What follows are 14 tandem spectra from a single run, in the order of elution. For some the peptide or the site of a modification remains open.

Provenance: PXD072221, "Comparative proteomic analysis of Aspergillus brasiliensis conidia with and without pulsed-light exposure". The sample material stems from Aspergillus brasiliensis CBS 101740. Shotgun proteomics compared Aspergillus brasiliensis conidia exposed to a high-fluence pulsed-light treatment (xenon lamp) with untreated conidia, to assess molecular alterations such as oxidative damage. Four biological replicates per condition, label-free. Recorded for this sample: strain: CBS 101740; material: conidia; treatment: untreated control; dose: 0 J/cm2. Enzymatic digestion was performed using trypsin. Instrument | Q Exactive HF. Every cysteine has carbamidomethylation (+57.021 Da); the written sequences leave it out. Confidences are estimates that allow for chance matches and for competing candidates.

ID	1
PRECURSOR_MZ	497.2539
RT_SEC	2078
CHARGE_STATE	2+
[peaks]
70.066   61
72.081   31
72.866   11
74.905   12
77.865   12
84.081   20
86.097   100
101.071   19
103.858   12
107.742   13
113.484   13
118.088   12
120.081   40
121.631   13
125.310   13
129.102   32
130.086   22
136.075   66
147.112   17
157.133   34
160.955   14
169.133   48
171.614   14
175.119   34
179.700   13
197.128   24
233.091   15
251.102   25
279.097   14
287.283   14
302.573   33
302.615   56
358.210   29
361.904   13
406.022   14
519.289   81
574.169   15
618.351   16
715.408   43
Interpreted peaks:
y1+ +R 175.119
y5+ 519.289
y6+ +V 618.351
y7+ +P 715.408
y7++ 358.210
b2+ +YD 279.097
a2+ 251.102
int. PV-CO 169.133
int. PV 197.128
P immonium 70.066
V immonium 72.081
L/I immonium 86.097
Y immonium 136.075
Candidates:
* YDPVSGLSR (fairly high, 95%)
Calculated monoisotopic mass: 992.4927 Da; Error: +0.5 ppm; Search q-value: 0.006; Order not fixed by the main ion series: Y1-D2, S5-S8

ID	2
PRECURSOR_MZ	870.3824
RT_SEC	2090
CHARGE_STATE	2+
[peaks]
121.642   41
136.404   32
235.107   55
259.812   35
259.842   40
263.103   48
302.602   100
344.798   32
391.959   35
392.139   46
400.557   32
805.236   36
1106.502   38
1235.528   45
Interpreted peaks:
y9+ 1106.502
y10+ +E 1235.528
b2+ +DF 263.103
b3+ +E 392.139
a2+ 235.107
Candidates:
* DFELEESEEEKAER (fairly high, 90%)
Calculated monoisotopic mass: 1738.7534 Da; Error: -1.8 ppm; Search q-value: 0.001; Order not fixed by the main ion series: D1-F2, E6-R14

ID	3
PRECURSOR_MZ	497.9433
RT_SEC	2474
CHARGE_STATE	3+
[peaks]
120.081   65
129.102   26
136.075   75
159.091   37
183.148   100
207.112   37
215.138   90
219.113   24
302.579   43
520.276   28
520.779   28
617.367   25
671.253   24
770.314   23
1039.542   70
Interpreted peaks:
y5+ 617.367
y9+ 1039.542
y9++ 520.276
y1-H2O+ 129.102
a2+ 215.138
Y immonium 136.075
y9++ iso1 520.779
Candidates:
* ELPISATYNSLRK (low, 60%)

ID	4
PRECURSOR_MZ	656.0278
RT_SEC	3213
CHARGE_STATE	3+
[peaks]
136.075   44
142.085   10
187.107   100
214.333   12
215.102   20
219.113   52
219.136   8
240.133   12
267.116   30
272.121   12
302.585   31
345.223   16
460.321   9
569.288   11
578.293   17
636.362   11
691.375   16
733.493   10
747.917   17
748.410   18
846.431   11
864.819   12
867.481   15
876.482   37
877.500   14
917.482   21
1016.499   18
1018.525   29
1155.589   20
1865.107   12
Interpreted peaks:
y3+ +GLR 345.223
y8+ 846.431
y9+ +A 917.482
y10+ +T 1018.525
y11+ +H 1155.589
y11++ 578.293
y13++ +LL 691.375
y14++ +L 747.917
y17++ +GSL 876.482
b2+ +DV 215.102
b3+ +G 272.121
y11-H2O++ 569.288
y17-H2O++ 867.481
a2+ 187.107
Candidates:
* DVGSLLLLHTASGNKDGLR (high, 99%)
Calculated monoisotopic mass: 1965.0643 Da; Error: -1.4 ppm; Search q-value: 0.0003; Order not fixed by the main ion series: D1-V2, S4-L5, S12-D16, G17-R19

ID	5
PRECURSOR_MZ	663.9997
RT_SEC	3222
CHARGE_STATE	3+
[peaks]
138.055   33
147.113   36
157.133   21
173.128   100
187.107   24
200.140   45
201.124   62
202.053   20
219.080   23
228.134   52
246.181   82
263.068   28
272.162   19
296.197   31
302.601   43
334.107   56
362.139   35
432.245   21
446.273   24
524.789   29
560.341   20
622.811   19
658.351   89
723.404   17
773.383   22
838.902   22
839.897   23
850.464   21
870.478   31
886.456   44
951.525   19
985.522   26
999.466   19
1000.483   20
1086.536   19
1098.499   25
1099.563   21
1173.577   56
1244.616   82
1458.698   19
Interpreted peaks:
y1+ +K 147.113
y2+ +V 246.181
y4+ +AD 432.245
y5+ +K 560.341
y6+ +Y 723.404
y7+ +F 870.478
y9+ +SE 1086.536
y10+ +S 1173.577
y11+ +A 1244.616
y11++ 622.811
y13+ +DV 1458.698
y15++ +AM(+15.99) 838.902
b2+ +IS 201.124
y5-NH3++ 272.162
b3-H2O+ 296.197
a2+ 173.128
int. KA 200.140
int. AM(+15.99) 219.080
int. M(+15.99)D 263.068
int. AM(+15.99)D 334.107
int. M(+15.99)DV 362.139
Candidates:
* ISIAM(+15.99)DVASSEFYKADVK (high, 99%)
Calculated monoisotopic mass: 1988.9765 Da; Error: +0.4 ppm; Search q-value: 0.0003; Order not fixed by the main ion series: I1-S2, A4-M5, D6-V7, S10-E11, A15-D16

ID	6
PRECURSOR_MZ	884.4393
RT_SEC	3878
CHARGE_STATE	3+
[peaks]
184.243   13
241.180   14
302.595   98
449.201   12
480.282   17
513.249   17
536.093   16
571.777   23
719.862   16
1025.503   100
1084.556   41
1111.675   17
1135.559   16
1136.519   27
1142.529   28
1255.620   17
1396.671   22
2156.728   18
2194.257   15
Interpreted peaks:
y4+ 480.282
y9+ 1025.503
y9++ 513.249
y13+ 1396.671
b10+ 1142.529
b10++ 571.777
b11+ +L 1255.620
y10-H2O+ 1135.559
y10-NH3+ 1136.519
b8-H2O++ 449.201
Candidates:
* QDDLARDTVQLSGVQPMTTDYGIK (low, 60%)

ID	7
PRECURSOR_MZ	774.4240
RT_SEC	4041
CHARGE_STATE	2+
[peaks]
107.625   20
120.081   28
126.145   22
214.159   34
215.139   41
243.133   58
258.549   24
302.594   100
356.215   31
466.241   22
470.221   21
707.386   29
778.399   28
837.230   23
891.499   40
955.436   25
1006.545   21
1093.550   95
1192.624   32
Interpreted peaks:
y3+ +YQR 466.241
y5+ +LQ 707.386
y7+ +IA 891.499
y8+ +D 1006.545
y9+ +S 1093.550
y10+ +V 1192.624
b2+ +EI 243.133
b3+ +L 356.215
a2+ 215.139
Candidates:
* EILVSDIALQYQR (high, 99%)
Calculated monoisotopic mass: 1546.8355 Da; Error: -1.3 ppm; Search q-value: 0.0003; Order not fixed by the main ion series: E1-I2, I7-A8, L9-Q10, Y11-R13

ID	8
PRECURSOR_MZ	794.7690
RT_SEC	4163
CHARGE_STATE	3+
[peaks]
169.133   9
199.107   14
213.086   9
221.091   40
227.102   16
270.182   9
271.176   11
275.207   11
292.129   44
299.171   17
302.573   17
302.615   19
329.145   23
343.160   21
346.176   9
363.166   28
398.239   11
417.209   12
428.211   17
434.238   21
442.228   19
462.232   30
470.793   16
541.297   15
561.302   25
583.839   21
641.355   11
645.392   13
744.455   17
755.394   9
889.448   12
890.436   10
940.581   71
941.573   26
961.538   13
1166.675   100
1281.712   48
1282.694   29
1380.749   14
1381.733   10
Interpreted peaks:
y2+ +KK 275.207
y5+ +QEI 645.392
y6+ +V 744.455
y8+ +PV 940.581
y8++ 470.793
y10+ +PE 1166.675
y10++ 583.839
y11+ +D 1281.712
y11++ 641.355
b2+ +YG 221.091
b3+ +A 292.129
b4+ +A 363.166
b5+ +V 462.232
b6+ +V 561.302
b9+ +VND 889.448
a5+ 434.238
int. PE-CO 199.107
int. DP 213.086
int. PE 227.102
int. AVV 270.182
int. GAAV 299.171
int. VND 329.145
int. NDL 343.160
int. VVND 428.211
int. VNDL 442.228
Candidates:
* YGAAVVVNDLVDPEPVVQEIKK (high, 99%)
Calculated monoisotopic mass: 2381.2842 Da; Error: +0.4 ppm; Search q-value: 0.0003; Order not fixed by the main ion series: Y1-G2, V7-D9, L10-V11, P13-E14, P15-V16, Q18-I20

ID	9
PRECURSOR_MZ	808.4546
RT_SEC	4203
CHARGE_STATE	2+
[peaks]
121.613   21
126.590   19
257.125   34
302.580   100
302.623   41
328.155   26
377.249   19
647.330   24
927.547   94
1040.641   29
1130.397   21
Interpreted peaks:
y8+ 927.547
y9+ +I 1040.641
b3+ +AGQ 257.125
b4+ +A 328.155
Candidates:
* AGQATFIPLETIQVK (fairly high, 90%)
Calculated monoisotopic mass: 1614.8981 Da; Error: -2.1 ppm; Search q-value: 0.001; Order not fixed by the main ion series: A1-Q3, T5-F6, P8-K15

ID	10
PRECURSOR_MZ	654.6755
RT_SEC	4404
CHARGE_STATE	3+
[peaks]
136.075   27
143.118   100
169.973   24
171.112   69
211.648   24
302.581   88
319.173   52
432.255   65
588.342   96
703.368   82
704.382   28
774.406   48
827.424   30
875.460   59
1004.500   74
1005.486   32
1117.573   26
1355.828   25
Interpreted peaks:
y3+ +SGR 319.173
y4+ +I 432.255
y6+ +GV 588.342
y7+ +D 703.368
y8+ +A 774.406
y9+ +T 875.460
y10+ +E 1004.500
y11+ +I 1117.573
b2+ +AV 171.112
b9-H2O+ 827.424
a2+ 143.118
Candidates:
* AVASSTNTLIETADGVISGR (fairly high, 90%)
Calculated monoisotopic mass: 1961.0065 Da; Error: -1.0 ppm; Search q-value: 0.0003; Order not fixed by the main ion series: A1-V2, A3-L9, G15-V16, S18-R20

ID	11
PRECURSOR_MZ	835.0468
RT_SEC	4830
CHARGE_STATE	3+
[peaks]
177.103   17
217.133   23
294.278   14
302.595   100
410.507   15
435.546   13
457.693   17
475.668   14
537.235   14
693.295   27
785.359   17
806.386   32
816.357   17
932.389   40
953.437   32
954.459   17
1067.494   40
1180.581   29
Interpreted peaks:
y5+ 693.295
y6+ +L 806.386
y7+ +F 953.437
y8+ +N 1067.494
y9+ +I 1180.581
b5+ 537.235
b7+ +FT 785.359
b8+ +M(+15.99) 932.389
b8-H2O++ 457.693
Candidates:
* HGLNDFTM(+15.99)PFM(+15.99)INFLCEQTR (fairly high, 90%)
Calculated monoisotopic mass: 2502.1130 Da; Error: +2.2 ppm; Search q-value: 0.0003; Order not fixed by the main ion series: H1-D5, F6-T7, P9-M11, C16-R20

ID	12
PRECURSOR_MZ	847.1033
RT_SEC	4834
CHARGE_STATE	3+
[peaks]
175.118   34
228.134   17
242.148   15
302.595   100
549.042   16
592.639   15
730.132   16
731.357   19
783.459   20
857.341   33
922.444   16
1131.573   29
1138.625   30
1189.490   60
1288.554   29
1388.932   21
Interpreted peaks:
y1+ +R 175.118
y6+ 857.341
y9+ +GFQ 1189.490
y10+ +V 1288.554
b7+ 783.459
int. NL 228.134
int. LGA 242.148
Candidates:
* KELLEGILGANLVGFQTEEYCR (fairly high, 90%)
Calculated monoisotopic mass: 2538.2788 Da; Error: +3.6 ppm; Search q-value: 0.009; Order not fixed by the main ion series: K1-I7, L8-L12, G14-Q16, T17-C21

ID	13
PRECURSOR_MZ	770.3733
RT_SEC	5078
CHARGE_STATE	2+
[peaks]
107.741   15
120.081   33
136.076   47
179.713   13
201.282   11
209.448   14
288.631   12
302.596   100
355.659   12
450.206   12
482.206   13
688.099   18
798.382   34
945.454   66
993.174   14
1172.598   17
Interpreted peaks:
y6+ 798.382
y7+ +F 945.454
y9+ +NI 1172.598
b4+ 482.206
F immonium 120.081
Y immonium 136.076
Candidates:
* FGYNIFSFFNQR (fairly high, 90%)
Calculated monoisotopic mass: 1538.7306 Da; Error: +0.9 ppm; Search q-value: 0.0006; Order not fixed by the main ion series: F1-Y3, S7-R12

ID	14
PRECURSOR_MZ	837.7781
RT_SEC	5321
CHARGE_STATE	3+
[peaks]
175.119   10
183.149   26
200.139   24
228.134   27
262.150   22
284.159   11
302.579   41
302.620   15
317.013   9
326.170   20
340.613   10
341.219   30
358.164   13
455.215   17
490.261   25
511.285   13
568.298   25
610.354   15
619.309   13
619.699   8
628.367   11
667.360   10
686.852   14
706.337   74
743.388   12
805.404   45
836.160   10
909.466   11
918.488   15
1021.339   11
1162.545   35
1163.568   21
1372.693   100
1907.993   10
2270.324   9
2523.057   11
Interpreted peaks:
y1+ +R 175.119
y2+ +S 262.150
y4+ +VE 490.261
y5+ +E 619.309
y6+ +S 706.337
y7+ +V 805.404
y8+ +L 918.488
y12+ 1372.693
y12++ 686.852
b2+ +NL 228.134
b3+ +L 341.219
b6+ +STV 628.367
b7+ +D 743.388
b5-H2O+ 511.285
b6-H2O+ 610.354
b9-H2O+ 909.466
a2+ 200.139
int. PSV 284.159
int. PID 326.170
int. PIDE 455.215
int. PIDEL 568.298
Candidates:
* NLLSTVDPSVIPIDELVSEVESR (high, 99%)
Calculated monoisotopic mass: 2510.3116 Da; Error: +0.4 ppm; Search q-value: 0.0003; Order not fixed by the main ion series: N1-L2, S4-V6, P8-I11, P12-E15, V20-E21